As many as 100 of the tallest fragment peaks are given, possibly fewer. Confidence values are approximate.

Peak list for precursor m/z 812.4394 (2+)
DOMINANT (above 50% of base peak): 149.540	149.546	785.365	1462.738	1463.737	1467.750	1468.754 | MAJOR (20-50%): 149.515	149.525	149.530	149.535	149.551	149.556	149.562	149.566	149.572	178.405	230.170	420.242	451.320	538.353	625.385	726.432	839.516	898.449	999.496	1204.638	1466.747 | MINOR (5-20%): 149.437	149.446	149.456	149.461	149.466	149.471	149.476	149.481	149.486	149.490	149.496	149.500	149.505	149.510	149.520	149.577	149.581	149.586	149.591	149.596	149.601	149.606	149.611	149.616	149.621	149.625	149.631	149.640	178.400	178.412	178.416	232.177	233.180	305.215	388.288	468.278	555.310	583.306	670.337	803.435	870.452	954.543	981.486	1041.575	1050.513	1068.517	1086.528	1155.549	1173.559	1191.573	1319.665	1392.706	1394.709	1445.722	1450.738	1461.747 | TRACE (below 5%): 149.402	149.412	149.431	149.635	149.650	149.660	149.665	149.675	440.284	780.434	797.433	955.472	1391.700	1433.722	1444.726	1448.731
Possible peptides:
1. [TMTpro]-DYSDITSSK[TMTpro] - 99%
PTMs: a TMTpro tag on the N-terminus and a TMTpro tag on K9 | Molecular formula: C58[13C]14H116N12[15N]4O25 | Theoretical neutral mass: 1622.8649 Da | Precursor mass error: -0.4 ppm | Explained intensity: 30% | Bond coverage: 8 of 8 | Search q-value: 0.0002 | Protein: Transcription initiation factor IIE subunit beta (GTF2E2, P29084) | Residues whose order the peaks leave open: none
Peak annotations:
305.215,intact tag
420.242,b1
451.320,y1
538.353,y2
555.310,a2
583.306,b2
625.385,y3
670.337,b3
726.432,y4
785.365,b4
803.435,p-H2O^2
839.516,y5
870.452,a5
898.449,b5
954.543,y6
981.486,b6-H2O
999.496,b6
1041.575,y7
1068.517,b7-H2O
1086.528,b7
1155.549,b8-H2O
1173.559,b8
1204.638,y8

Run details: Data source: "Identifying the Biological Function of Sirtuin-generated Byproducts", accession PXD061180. Species sampled: Homo sapiens. Peptides were generated by digestion with trypsin. Spectra from Orbitrap Fusion Lumos, fragmentation method HCD.